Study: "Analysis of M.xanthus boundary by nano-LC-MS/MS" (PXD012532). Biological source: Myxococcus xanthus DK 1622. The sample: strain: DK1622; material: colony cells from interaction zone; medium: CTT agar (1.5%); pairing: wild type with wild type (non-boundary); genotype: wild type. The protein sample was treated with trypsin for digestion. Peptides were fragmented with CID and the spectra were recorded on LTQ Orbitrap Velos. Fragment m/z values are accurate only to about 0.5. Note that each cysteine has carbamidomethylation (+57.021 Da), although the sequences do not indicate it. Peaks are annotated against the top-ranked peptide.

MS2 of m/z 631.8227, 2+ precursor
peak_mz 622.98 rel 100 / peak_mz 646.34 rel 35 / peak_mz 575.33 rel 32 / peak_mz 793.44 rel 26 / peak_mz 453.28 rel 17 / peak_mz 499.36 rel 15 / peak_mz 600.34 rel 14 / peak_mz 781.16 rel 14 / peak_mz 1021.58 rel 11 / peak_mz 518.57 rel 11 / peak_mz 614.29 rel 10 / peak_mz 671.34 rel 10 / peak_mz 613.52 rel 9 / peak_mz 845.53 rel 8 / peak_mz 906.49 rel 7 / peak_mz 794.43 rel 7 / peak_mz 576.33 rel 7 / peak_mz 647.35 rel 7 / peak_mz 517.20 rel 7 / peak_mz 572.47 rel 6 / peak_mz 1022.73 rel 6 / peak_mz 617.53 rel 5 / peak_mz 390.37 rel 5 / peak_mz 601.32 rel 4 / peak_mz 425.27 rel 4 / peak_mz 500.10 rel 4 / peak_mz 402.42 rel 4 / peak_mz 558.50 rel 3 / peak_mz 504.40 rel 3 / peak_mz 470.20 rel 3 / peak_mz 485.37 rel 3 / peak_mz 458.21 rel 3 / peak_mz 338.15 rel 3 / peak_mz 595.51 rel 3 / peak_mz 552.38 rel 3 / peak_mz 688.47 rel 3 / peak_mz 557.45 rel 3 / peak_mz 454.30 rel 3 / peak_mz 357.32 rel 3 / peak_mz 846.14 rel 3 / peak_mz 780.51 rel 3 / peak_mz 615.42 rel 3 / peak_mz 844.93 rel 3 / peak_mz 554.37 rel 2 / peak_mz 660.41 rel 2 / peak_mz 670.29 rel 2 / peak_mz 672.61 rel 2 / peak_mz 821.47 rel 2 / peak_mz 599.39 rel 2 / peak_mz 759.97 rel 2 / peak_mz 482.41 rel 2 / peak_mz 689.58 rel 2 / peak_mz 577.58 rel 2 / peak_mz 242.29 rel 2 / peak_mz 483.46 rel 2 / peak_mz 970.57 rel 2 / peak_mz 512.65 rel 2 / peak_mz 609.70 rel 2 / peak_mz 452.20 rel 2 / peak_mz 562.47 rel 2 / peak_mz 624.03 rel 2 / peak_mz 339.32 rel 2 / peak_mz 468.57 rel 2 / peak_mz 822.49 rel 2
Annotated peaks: 390.37 is y3 +NEK, 575.33 is y5 +GQ, 646.34 is y6 +A, 793.44 is y7 +F, 906.49 is y8 +L, 1021.58 is y9 +D, 242.29 is b2 +QL, 357.32 is b3 +D, 617.53 is b5 +LF, 688.47 is b6 +A, 453.28 is b4-NH3, 599.39 is b5-H2O, 600.34 is b5-NH3, 671.34 is b6-NH3, 970.57 is b9-NH3, 660.41 is a6, 845.53 is a8, 622.98 is precursor-H2O²⁺, 454.30 is b4-NH3 M+1, 576.33 is y5 M+1, 601.32 is b5-NH3 M+1, 647.35 is y6 M+1, 794.43 is y7 M+1, 1022.73 is y9 M+1
Candidate sequences:
#1 QLDLFAGQNEK, probability 99%
Elemental formula: C55H87N15O19
Calculated monoisotopic mass: 1261.6303 Da
Bonds covered: 6 of 10
Source protein: Uncharacterized protein (MXAN_1372, Q1DCJ4)
Precursor neutral mass: 1261.631 Da